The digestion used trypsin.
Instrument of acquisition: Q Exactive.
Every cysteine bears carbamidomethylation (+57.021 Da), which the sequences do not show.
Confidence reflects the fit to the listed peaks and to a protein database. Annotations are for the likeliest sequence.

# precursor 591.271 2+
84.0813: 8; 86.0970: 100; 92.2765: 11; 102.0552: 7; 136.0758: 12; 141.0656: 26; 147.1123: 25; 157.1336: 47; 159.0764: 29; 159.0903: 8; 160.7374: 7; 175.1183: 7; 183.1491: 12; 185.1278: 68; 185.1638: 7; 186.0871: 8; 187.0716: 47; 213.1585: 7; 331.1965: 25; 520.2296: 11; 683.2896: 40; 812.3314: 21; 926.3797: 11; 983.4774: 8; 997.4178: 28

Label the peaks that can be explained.
86.0970 imm. L/I, 185.1278 b2, 157.1336 a2, 683.2896 y5, 997.4178 y8, 812.3314 y6, 136.0758 imm. Y, 520.2296 y4, 926.3797 y7, 186.0871 internal AN, 175.1183 y1, 102.0552 imm. E

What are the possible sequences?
{"LAANEYNCAR": "99%"}

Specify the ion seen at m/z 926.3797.
The peak at m/z 926.3797 is the ion y7, which here means the last 7 residues (NEYNCAR), charge 1+.